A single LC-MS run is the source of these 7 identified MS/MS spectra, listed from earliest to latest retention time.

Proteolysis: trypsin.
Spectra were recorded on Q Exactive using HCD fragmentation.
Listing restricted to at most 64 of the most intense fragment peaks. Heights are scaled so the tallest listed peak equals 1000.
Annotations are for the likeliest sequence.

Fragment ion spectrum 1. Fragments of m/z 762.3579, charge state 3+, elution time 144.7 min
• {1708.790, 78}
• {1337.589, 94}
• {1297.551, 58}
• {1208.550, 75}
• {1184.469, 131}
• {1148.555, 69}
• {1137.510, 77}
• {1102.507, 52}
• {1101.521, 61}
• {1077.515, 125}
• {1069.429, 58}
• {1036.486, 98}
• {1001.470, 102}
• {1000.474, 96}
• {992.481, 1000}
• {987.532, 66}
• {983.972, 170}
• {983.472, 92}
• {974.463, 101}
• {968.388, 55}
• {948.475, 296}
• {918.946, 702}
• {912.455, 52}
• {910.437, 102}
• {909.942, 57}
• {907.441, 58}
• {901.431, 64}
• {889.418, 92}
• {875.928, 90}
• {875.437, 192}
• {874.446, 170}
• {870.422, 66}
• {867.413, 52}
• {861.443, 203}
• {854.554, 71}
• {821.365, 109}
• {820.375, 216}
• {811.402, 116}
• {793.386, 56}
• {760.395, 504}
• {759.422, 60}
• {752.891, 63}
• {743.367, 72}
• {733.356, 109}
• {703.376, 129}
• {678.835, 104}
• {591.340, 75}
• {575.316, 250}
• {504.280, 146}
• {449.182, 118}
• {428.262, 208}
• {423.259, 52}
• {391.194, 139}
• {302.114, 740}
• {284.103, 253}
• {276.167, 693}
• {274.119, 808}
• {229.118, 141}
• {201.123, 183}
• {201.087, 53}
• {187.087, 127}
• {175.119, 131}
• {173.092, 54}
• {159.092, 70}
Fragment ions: 175.12 [y1 +R] | 276.17 [y2 +T] | 391.19 [y3 +D] | 504.28 [y4 +I] | 575.32 [y5 +A] | 703.38 [y6 +Q] | 760.40 [y7 +G] | 861.44 [y8 +T] | 948.48 [y9 +S] | 1077.52 [y10 +E] | 1148.56 [y11 +A] | 733.36 [y14++ +PGY] | 811.40 [y15++ +R] | 875.44 [y16++ +Q] | 918.95 [y17++ +S] | 992.48 [y18++ +F] | 302.11 [b2 +DW] | 449.18 [b3 +F] | 820.38 [b6 +SQR] | 1137.51 [b9 +PGY] | 1208.55 [b10 +A] | 1337.59 [b11 +E] | 743.37 [y7-NH3] | 909.94 [y17-H2O++] | 910.44 [y17-NH3++] | 983.47 [y18-H2O++] | 983.97 [y18-NH3++] | 284.10 [b2-H2O] | 274.12 [a2] | 173.09 [int. AE-CO] | 201.09 [int. AE] | 201.12 [int. ID-CO] | 229.12 [int. ID] | 159.09 [immonium W]
What it could be:
* DWFSQRPGYAESTGQAIDTR (very strong, 99%)
Chemical formula: C99H145N29O34 | Calculated monoisotopic mass: 2284.0509 Da

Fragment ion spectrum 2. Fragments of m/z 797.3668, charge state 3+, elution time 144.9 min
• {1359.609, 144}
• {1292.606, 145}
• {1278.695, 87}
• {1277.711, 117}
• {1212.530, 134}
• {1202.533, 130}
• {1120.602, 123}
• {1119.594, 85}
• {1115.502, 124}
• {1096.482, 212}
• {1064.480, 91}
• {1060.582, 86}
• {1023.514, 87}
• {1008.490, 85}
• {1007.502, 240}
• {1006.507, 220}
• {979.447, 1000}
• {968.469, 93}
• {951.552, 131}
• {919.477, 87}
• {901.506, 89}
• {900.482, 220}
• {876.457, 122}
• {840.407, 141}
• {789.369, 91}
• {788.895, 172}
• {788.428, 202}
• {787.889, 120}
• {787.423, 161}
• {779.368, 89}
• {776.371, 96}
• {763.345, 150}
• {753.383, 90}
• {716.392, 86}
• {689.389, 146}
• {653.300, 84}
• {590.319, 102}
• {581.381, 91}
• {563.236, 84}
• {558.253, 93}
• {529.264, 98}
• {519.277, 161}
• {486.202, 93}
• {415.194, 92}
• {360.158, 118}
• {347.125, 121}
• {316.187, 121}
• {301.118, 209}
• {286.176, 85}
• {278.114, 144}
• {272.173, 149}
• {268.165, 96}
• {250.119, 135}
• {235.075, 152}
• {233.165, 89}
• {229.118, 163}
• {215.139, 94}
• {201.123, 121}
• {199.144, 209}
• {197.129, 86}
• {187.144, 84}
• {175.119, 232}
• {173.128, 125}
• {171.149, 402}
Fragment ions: 753.38 [y6] | 840.41 [y7 +S] | 968.47 [y8 +Q] | 1212.53 [y10 +DE] | 1359.61 [y11 +F] | 979.45 [y16++] | 1096.48 [y18++ +SM(ox)] | 199.14 [b2 +VV] | 286.18 [b3 +S] | 789.37 [b7] | 1064.48 [y18-CH4SO++] | 268.17 [b3-H2O] | 171.15 [a2] | 486.20 [int. PC(cam)VE]
What it could be:
* VVSM(ox)PC(cam)VELFDEQSDAYKEK (strong, 90%)
Chemical formula: C103H160N24O37S2 | Calculated monoisotopic mass: 2389.0818 Da

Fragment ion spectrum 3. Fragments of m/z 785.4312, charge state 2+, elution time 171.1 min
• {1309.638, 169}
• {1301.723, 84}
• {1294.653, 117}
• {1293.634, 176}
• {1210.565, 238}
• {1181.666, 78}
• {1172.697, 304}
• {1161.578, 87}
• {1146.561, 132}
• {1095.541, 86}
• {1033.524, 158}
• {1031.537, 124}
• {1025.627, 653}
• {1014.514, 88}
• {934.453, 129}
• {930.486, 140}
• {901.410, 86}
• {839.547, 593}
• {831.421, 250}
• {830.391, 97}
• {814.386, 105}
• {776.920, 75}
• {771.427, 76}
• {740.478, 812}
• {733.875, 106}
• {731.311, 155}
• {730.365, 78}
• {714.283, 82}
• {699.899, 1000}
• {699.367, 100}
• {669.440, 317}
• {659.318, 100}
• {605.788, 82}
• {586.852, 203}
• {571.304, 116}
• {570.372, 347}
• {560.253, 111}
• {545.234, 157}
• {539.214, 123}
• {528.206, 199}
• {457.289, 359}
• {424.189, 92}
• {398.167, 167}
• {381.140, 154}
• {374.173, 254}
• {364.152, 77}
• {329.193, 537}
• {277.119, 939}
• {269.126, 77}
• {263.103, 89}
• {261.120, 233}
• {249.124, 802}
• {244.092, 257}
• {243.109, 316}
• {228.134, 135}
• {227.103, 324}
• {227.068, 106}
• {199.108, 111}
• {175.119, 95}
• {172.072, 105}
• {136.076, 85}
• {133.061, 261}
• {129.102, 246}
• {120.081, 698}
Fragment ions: 175.12 [y1 +R] | 329.19 [y3 +PG] | 457.29 [y4 +K] | 570.37 [y5 +I] | 669.44 [y6 +V] | 740.48 [y7 +A] | 839.55 [y8 +V] | 1025.63 [y9 +W] | 1172.70 [y10 +F] | 586.85 [y10++] | 699.90 [y12++ +PE] | 172.07 [b2 +GN] | 269.13 [b3 +P] | 398.17 [b4 +E] | 545.23 [b5 +F] | 731.31 [b6 +W] | 830.39 [b7 +V] | 381.14 [b4-NH3] | 528.21 [b5-NH3] | 714.28 [b6-NH3] | 776.92 [p-NH3++] | 199.11 [int. PE-CO] | 227.10 [int. PE] | 374.17 [int. PEF] | 560.25 [int. PEFW] | 659.32 [int. PEFWV] | 120.08 [immonium F]
What it could be:
* GNPEFWVAVIKPGR (very strong, 99%)
Chemical formula: C74H112N20O18 | Calculated monoisotopic mass: 1568.8463 Da
Probably co-isolated: FEFDTVDKLDVQN, 2+, precursor 785.38. Ions: 133.06 [y1] | 261.12 [y2] | 277.12 [b2] | 424.19 [b3] | 539.21 [b4] | 831.42 [y7] | 930.49 [y8] | 1031.54 [y9] | 1095.54 [b9] | 1146.56 [y10] | 1210.57 [b10] | 1293.63 [y11] | 1309.64 [b11]

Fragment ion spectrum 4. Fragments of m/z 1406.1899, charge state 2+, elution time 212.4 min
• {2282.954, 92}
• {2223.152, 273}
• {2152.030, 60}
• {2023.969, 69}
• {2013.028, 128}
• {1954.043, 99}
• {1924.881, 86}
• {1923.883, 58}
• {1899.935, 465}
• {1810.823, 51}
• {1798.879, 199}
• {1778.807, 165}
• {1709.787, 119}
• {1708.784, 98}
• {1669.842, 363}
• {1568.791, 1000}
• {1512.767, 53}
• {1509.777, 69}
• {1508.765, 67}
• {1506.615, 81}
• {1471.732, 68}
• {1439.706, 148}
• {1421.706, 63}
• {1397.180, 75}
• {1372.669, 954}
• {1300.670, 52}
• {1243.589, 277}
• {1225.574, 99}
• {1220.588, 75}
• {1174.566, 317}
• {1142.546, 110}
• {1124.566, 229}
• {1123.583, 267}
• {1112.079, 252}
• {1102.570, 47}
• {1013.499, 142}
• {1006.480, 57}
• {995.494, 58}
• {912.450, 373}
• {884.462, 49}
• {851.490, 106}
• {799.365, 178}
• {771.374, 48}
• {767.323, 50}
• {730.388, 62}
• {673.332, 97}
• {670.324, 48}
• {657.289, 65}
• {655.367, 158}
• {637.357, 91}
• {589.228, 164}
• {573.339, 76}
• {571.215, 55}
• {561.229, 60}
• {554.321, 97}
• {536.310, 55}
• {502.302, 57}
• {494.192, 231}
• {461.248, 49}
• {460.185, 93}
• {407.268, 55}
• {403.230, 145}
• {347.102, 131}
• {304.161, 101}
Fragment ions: 304.16 [y2 +ER] | 403.23 [y3 +V] | 502.30 [y4 +V] | 573.34 [y5 +A] | 1006.48 [y8 +C(cam)SW] | 1174.57 [y10 +PA] | 1372.67 [y12 +PT] | 1471.73 [y13 +V] | 1568.79 [y14 +P] | 1669.84 [y15 +T] | 1798.88 [y16 +E] | 1899.94 [y17 +T] | 2013.03 [y18 +L] | 2223.15 [y20 +PL] | 1112.08 [y20++] | 347.10 [b3 +GC(cam)E] | 460.19 [b4 +L] | 589.23 [b5 +E] | 799.37 [b7 +PL] | 912.45 [b8 +L] | 1013.50 [b9 +T] | 1142.55 [b10 +E] | 1243.59 [b11 +T] | 1439.71 [b13 +PV] | 571.22 [b5-H2O] | 995.49 [b9-H2O] | 1225.57 [b11-H2O] | 1421.71 [b13-H2O] | 771.37 [a7] | 884.46 [a8] | 1397.18 [p-H2O++] | 554.32 [int. PLLTE] | 655.37 [int. PLLTET]
What it could be:
* GC(cam)ELEPLLTETPVPTPAC(cam)SWAVVER (very strong, 99%)
Chemical formula: C123H195N31O40S2 | Calculated monoisotopic mass: 2810.3619 Da

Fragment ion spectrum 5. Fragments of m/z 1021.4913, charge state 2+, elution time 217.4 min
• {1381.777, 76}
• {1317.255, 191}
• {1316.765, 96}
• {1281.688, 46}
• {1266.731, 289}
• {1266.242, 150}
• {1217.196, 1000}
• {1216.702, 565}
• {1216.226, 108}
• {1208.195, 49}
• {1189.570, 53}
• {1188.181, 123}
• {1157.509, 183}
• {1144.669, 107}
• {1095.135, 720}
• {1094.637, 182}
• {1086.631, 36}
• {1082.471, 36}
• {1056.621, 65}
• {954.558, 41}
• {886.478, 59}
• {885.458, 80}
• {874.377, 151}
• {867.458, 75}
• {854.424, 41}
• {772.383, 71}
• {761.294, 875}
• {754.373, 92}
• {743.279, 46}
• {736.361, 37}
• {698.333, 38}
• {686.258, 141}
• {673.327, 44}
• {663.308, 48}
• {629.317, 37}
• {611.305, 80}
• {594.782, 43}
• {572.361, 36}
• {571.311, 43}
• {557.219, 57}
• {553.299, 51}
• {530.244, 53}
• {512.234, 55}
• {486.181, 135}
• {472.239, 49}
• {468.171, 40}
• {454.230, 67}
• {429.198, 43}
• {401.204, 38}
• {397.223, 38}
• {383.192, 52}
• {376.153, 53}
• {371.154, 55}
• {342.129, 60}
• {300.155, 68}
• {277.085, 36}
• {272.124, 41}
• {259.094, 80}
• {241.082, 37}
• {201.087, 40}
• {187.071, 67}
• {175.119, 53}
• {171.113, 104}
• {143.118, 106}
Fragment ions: 761.29 [y8] | 874.38 [y9 +L] | 1157.51 [y11 +PW] | 401.20 [b4] | 472.24 [b5 +A] | 571.31 [b6 +V] | 772.38 [b9 +GSG] | 885.46 [b10 +L] | 1281.69 [b13 +PWL] | 187.07 [y2-H2O] | 743.28 [y8-H2O] | 383.19 [b4-H2O] | 454.23 [b5-H2O] | 553.30 [b6-H2O] | 754.37 [b9-H2O] | 867.46 [b10-H2O] | 272.12 [int. AEA] | 300.16 [int. EAV] | 371.15 [int. PGSE] | 397.22 [int. LPW] | 486.18 [int. PGSED] | 557.22 [int. PGSEDA]
What it could be:
* SIAEAVGSGLPWLPGSEDAEG (strong, 90%)
Chemical formula: C89H136N22O33 | Calculated monoisotopic mass: 2040.9640 Da

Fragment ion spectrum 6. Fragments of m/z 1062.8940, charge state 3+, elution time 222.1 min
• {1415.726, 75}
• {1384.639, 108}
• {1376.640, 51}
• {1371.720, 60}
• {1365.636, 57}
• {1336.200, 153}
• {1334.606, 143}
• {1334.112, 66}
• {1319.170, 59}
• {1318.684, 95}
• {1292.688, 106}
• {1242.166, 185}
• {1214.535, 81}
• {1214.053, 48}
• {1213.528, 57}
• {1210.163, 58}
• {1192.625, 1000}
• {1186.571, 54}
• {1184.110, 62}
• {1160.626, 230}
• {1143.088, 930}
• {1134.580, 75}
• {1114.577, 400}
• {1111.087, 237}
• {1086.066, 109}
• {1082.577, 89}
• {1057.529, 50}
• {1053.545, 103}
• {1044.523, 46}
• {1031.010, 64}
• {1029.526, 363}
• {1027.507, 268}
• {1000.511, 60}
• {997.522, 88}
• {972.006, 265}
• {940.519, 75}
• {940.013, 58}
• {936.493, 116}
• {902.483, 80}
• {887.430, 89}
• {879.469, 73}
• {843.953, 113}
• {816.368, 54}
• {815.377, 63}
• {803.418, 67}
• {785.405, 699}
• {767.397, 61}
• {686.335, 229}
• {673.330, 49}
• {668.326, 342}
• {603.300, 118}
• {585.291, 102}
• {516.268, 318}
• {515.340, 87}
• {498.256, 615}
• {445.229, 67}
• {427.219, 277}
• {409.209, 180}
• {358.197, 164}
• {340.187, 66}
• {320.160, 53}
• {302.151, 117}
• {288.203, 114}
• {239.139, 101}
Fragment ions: 515.34 [y4] | 1160.63 [y11] | 843.95 [y16++] | 879.47 [y17++ +A] | 936.49 [y18++ +N] | 972.01 [y19++ +A] | 1029.53 [y20++ +D] | 1086.07 [y21++ +L] | 1114.58 [y22++ +G] | 1143.09 [y23++ +G] | 1192.63 [y24++ +V] | 1242.17 [y25++ +V] | 1292.69 [y26++ +T] | 1336.20 [y27++ +S] | 1371.72 [y28++ +A] | 358.20 [b3 +(ac)-TLT] | 445.23 [b4 +S] | 516.27 [b5 +A] | 603.30 [b6 +S] | 803.42 [b8 +TV] | 902.48 [b9 +V] | 940.01 [y19-CH4SO++] | 997.52 [y20-CH4SO++] | 1082.58 [y22-CH4SO++] | 1111.09 [y23-CH4SO++] | 1134.58 [y23-NH3++] | 1184.11 [y24-NH3++] | 1210.16 [y25-CH4SO++] | 239.14 [b2-H2O] | 340.19 [b3-H2O] | 427.22 [b4-H2O] | 498.26 [b5-H2O] | 585.29 [b6-H2O] | 686.34 [b7-H2O] | 785.41 [b8-H2O] | 940.52 [y19-CH4SO++ 13C]
What it could be:
* (ac)-TLTSASTVVGGLDANAPQTISGAAALM(ox)DALRR (strong, 90%)
Chemical formula: C133H228N40O48S | Calculated monoisotopic mass: 3185.6350 Da

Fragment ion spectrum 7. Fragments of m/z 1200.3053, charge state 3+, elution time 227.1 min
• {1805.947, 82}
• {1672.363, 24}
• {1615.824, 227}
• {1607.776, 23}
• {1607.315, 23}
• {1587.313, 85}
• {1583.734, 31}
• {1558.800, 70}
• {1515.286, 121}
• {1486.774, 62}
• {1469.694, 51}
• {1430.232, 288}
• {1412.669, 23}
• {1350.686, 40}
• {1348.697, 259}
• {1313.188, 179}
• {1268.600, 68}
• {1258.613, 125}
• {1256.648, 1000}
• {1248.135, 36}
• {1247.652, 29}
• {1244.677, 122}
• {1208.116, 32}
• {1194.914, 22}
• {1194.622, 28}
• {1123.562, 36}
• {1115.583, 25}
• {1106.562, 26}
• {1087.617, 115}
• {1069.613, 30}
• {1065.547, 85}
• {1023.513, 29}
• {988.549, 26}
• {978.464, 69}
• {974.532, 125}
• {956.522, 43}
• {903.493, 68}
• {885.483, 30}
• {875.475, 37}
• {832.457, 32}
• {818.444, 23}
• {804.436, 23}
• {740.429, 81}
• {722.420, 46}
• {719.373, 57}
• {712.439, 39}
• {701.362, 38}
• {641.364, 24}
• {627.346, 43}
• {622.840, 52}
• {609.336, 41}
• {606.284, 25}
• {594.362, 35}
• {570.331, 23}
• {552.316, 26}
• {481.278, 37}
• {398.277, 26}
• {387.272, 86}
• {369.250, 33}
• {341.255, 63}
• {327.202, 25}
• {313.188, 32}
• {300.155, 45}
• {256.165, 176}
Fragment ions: 387.27 [y3 +VLR] | 1244.68 [y11] | 622.84 [y11++] | 1065.55 [y19++] | 1208.12 [y22++ +GLD] | 1256.65 [y23++ +P] | 1313.19 [y24++ +I] | 1348.70 [y25++ +A] | 1430.23 [y26++ +Y] | 1486.77 [y27++ +L] | 1515.29 [y28++ +G] | 1558.80 [y29++ +S] | 1587.31 [y30++ +G] | 1615.82 [y31++ +G] | 1672.36 [y32++ +I] | 256.17 [b3 +VGV] | 369.25 [b4 +I] | 570.33 [b7 +GGS] | 627.35 [b8 +G] | 740.43 [b9 +L] | 903.49 [b10 +Y] | 974.53 [b11 +A] | 1087.62 [b12 +I] | 1248.14 [y23-NH3++] | 1607.32 [y31-NH3++] | 552.32 [b7-H2O] | 609.34 [b8-H2O] | 722.42 [b9-H2O] | 885.48 [b10-H2O] | 956.52 [b11-H2O] | 1069.61 [b12-H2O] | 341.26 [a4] | 712.44 [a9] | 1194.62 [p-NH3+++] | 327.20 [int. GVIG]
What it could be:
* VGVIGGSGLYAIPGLDQAEELSLDTPFGRPSDVLR (strong, 90%)
Chemical formula: C160H256N42O52 | Calculated monoisotopic mass: 3597.8679 Da